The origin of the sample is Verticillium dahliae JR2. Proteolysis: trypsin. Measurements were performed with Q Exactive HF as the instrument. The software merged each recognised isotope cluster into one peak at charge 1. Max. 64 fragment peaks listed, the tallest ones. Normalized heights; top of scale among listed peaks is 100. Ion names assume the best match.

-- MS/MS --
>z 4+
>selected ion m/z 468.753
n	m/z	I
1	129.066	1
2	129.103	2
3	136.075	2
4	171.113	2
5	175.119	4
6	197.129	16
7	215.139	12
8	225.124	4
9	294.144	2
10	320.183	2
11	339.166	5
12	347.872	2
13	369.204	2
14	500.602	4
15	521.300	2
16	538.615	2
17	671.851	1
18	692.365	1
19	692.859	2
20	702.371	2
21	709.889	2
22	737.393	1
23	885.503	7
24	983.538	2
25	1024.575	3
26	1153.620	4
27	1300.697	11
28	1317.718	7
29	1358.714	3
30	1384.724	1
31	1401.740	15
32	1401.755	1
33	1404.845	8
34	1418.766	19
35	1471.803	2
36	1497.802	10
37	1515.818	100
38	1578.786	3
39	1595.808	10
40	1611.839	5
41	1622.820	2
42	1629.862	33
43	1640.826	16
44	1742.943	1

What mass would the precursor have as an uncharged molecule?
1870.983 Da; that is (m/z − 1.00728) times 4.

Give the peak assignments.
175.119 is y(1) | 885.503 is y(7) | 347.872 is y(8)+++ | 1317.718 is y(10) | 1418.766 is y(11) | 709.889 is y(11)++ | 1515.818 is y(12) | 1629.862 is y(13) | 1742.943 is y(14) | 1024.575 is y(8)-NH3 | 1153.620 is y(9)-NH3 | 1300.697 is y(10)-NH3 | 1401.740 is y(11)-NH3 | 1497.802 is y(12)-H2O | 1611.839 is y(13)-H2O | 225.124 is b(2)-H2O | 339.166 is b(3)-H2O | 215.139 is a(2) | 197.129 is internal PV

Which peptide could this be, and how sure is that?
ELNPTFERPVRPFNR
P(correct): 99%

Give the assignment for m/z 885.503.
You are looking at y(7) at m/z 885.503, which corresponds to the last 7 residues (PVRPFNR), charge 1+.